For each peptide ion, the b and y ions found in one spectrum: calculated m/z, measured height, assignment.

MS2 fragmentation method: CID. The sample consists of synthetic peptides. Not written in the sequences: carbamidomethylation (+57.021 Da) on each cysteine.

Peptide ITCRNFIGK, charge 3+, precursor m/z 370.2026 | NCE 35
147.11 2 y1
159.11 1 y3++
204.13 3 y2
215.14 8 b2
232.65 1 y4++
266.14 1 b4++
317.22 9 y3
323.16 1 b5++
375.17 1 b3
396.69 3 b6++
447.73 75 y7++
453.24 1 b7++
464.29 2 y4
498.26 100 y8++
531.27 1 b4
578.33 1 y5
645.31 1 b5
734.43 1 y6
792.38 1 b6

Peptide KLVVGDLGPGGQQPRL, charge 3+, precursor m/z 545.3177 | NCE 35
193.13 1 y3++
242.19 1 b2
249.18 1 b5++
257.16 1 y4++
288.20 1 y2
321.19 1 y5++
341.25 5 b3
349.70 3 y6++
363.23 1 b7++
378.21 1 y7++
385.26 43 y3
391.74 4 b8++
426.74 100 y8++
440.27 12 b9++
440.32 12 b4
455.25 23 y9++
468.78 8 b10++
497.29 10 b11++
497.34 10 b5
511.79 7 y10++
513.31 23 y4
561.32 11 b12++
569.30 3 y11++
597.81 17 y12++
612.37 7 b6
625.35 58 b13++
641.37 10 y5
647.35 8 y13++
673.88 2 b14++
696.88 3 y14++
698.39 9 y6
725.46 13 b7
751.93 6 b15++
753.43 6 y15++
755.42 7 y7
782.48 43 b8
852.47 7 y8
879.53 1 b9
909.49 2 y9
936.55 3 b10
993.57 2 b11
1022.57 1 y10
1121.63 2 b12
1249.69 1 b13

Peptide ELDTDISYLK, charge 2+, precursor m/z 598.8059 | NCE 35
243.13 6 b2
260.20 13 y2
312.19 1 y5++
358.16 2 b3
369.71 1 y6++
420.23 3 y7++
423.26 23 y3
459.21 4 b4
477.74 20 y8++
510.29 100 y4
534.28 4 y9++
574.24 15 b5
623.38 34 y5
687.32 6 b6
738.40 46 y6
774.35 3 b7
839.45 16 y7
937.41 8 b8
954.48 28 y8
1050.50 4 b9
1067.56 1 y9

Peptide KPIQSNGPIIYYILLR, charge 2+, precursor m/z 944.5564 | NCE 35
288.20 3 y2
339.24 12 b3
401.29 11 y3
467.30 7 b4
468.27 3 b9++
514.37 9 y4
533.84 2 y8++
554.33 8 b5
582.36 4 y9++
606.34 5 b11++
667.90 5 y11++
668.37 14 b6
677.43 23 y5
687.87 12 b12++
711.41 7 y12++
725.39 11 b7
744.42 13 b13++
775.44 11 y13++
822.45 20 b8
840.50 54 y6
880.51 100 y15++
953.58 27 y7
1048.61 22 b10
1066.67 12 y8
1163.72 57 y9
1211.68 13 b11
1220.74 83 y10
1334.78 47 y11
1374.74 5 b12
1421.82 76 y12
1487.83 11 b13
1549.87 63 y13
1600.91 5 b14
1662.96 31 y14
1713.99 14 b15
1760.01 9 y15

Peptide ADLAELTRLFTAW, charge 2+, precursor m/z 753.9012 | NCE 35
276.13 11 y2
300.16 1 b3
371.19 1 b4
377.18 25 y3
435.74 1 b8++
447.75 1 y7++
500.24 2 b5
524.25 23 y4
565.81 8 b10++
613.32 7 b6
616.34 12 b11++
637.33 19 y5
651.86 48 b12++
660.87 2 y11++
714.37 5 b7
718.38 1 y12++
793.44 6 y6
870.47 27 b8
894.48 9 y7
983.55 40 b9
1007.57 4 y8
1130.62 100 b10
1136.61 2 y9
1207.65 1 y10
1231.67 32 b11
1302.71 29 b12

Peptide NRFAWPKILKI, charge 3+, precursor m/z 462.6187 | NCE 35
132.10 4 y1
136.08 1 b2++
187.14 8 y3++
209.61 1 b3++
245.13 5 b4++
260.20 7 y2
271.15 6 b2
307.73 1 y5++
338.17 14 b5++
356.26 48 y6++
373.28 8 y3
386.70 5 b6++
418.22 17 b3
449.30 9 y7++
450.75 34 b7++
486.36 13 y4
489.26 45 b4
507.29 26 b8++
558.35 4 y9++
563.83 34 b9++
614.46 10 y5
627.88 100 b10++
675.34 73 b5
711.51 24 y6
772.39 1 b6
897.59 1 y7
900.48 6 b7
968.63 1 y8
1013.57 5 b8
1126.65 3 b9

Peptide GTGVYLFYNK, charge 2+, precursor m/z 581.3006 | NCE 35
216.10 1 b3
261.16 7 y2
315.17 22 b4
424.22 20 y3
424.22 20 y6++
473.76 1 y7++
478.23 12 b5
502.27 5 y8++
571.29 31 y4
591.31 10 b6
684.37 31 y5
738.38 11 b7
847.43 100 y6
901.45 7 b8
946.50 4 y7
1003.52 22 y8
1015.49 5 b9

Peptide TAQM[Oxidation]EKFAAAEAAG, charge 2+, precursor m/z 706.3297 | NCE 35
218.11 1 y3
301.15 1 b3
347.16 2 y4
418.19 3 y5
418.22 3 y9++
448.19 1 b4
462.22 1 b8++
482.74 1 y10++
489.23 3 y6
497.74 1 b9++
533.26 6 b10++
556.26 1 y11++
560.27 4 y7
577.23 3 b5
597.78 30 b11++
620.29 4 y12++
633.30 100 b12++
668.81 88 b13++
835.43 1 y9
852.39 3 b7
923.43 7 b8
964.47 1 y10
994.47 10 b9
1065.50 11 b10
1111.51 1 y11
1194.55 6 b11
1239.57 1 y12
1265.58 1 b12
1310.60 1 y13